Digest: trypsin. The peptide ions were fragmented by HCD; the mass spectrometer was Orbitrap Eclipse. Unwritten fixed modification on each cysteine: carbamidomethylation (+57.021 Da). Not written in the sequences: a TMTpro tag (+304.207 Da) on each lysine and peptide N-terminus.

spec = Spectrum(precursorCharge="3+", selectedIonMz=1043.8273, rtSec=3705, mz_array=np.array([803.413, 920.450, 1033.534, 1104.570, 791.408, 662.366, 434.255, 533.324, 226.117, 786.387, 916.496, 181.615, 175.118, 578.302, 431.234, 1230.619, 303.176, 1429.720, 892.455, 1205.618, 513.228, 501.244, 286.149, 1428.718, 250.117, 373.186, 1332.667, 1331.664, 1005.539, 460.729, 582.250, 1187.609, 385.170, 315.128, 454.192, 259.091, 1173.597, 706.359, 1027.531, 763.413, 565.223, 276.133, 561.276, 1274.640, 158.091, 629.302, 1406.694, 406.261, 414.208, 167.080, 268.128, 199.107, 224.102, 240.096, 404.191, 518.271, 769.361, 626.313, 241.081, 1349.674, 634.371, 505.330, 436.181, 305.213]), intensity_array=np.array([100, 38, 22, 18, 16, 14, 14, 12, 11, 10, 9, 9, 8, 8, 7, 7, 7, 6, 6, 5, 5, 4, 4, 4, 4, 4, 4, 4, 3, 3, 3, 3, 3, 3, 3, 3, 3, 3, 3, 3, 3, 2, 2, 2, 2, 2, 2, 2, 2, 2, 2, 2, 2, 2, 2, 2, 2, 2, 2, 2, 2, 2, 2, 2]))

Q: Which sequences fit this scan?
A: EVEEELATSGGQS(ph)PTGEQIPQFQQR
Chance of being right: 99%
Alternative assignments: none found

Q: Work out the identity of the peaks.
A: {"y1-17": 158.091, "y1": 175.118, "int PT": 199.107, "int PQ": 226.117, "int EE-18": 241.081, "int EE": 259.091, "int QF": 276.133, "y2-17": 286.149, "y2": 303.176, "whole tag": 305.213, "int GEQ": 315.128, "int PQF": 373.186, "int PTGE": 385.170, "int QFQ": 404.191, "a1": 406.261, "y3-17": 414.208, "y3": 431.234, "b1": 434.255, "int PQFQ": 501.244, "a2": 505.330, "int PTGEQ": 513.228, "b2": 533.324, "y4-17": 561.276, "y4": 578.302, "int PTGEQI": 626.313, "int PQFQQ": 629.302, "a3": 634.371, "b3": 662.366, "y5": 706.359, "a4": 763.413, "y6-17": 786.387, "b4": 791.408, "y6": 803.413, "a5": 892.455, "y7": 916.496, "b5": 920.450, "a6": 1005.539, "y8-17": 1027.531, "b6": 1033.534, "b7": 1104.570, "y9": 1173.597, "b8-18": 1187.609, "b8": 1205.618, "y10": 1230.619, "b9-18": 1274.640, "y11": 1331.664, "y11 iso1": 1332.667, "b10": 1349.674, "b11": 1406.694, "y12": 1428.718, "y12 iso1": 1429.720}

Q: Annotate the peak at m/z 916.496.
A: m/z 916.496 is identified as y7, representing the last 7 residues (IPQFQQR), charge 1+.

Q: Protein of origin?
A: Microtubule-actin cross-linking factor 1, isoforms 6/7 (MACF1, O94854), residues 1707 to 1731.

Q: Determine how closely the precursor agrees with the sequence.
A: Taking 1043.8281 as the calculated m/z, the error equals -0.7 ppm.